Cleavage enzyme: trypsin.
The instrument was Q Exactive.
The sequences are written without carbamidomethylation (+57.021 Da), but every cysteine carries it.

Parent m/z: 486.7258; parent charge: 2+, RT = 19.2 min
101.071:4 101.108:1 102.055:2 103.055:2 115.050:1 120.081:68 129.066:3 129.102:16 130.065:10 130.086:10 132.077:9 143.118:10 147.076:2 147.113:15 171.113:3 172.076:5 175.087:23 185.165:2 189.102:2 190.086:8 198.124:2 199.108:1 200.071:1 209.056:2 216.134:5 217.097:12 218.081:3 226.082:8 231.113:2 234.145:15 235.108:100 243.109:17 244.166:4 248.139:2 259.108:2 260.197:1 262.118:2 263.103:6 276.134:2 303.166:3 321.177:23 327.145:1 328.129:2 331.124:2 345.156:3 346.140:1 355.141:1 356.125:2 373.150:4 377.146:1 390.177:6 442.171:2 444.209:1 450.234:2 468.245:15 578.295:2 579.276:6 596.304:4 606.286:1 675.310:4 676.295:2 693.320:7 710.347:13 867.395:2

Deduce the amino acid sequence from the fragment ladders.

The 2+ precursor at m/z 486.7258 corresponds to a neutral mass of 971.437 Da.

y series, read from the C-terminus, starting from water plus a proton (19.018):
y1 147.113: +128.095 = K
y2 234.145: +87.032 = S
y3 321.177: +87.032 = S
y4 468.245: +147.068 = F
y5 596.304: +128.059 = Q
y6 710.347: +114.043 = N
What is left from the last y ion to MH+: 262.10 = a gap that could be D + F, or M + M

For the b series, read from the N-terminus and start from a proton (1.007):
b2 263.103: +262.096 = a gap that could be D + F, or M + M
b3 377.146: +114.043 = N

What the steps support is {262.096}NQFSSK; they leave the rest open.

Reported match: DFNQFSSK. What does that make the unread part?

DF weighs 262.095, for the gap of 262.096.
Peptide mass: 971.435 Da (calculated).

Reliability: near certain
Interpreted peaks: imm(Q) at 101.071 | imm(K) at 101.108 | imm(F) at 120.081 | y1-H2O at 129.102 | y1-NH3 at 130.086 | y1 at 147.113 | y2-H2O at 216.134 | y2 at 234.145 | a2 at 235.108 | internal NQ at 243.109 | internal QF-CO at 248.139 | internal FN at 262.118 | b2 at 263.103 | internal QF at 276.134 | y3-H2O at 303.166 | y3 at 321.177 | b3 at 377.146 | internal FNQ at 390.177 | y4-H2O at 450.234 | y4 at 468.245 | y5-H2O at 578.295 | y5-NH3 at 579.276 | y5 at 596.304 | y6-NH3 at 693.320 | y6 at 710.347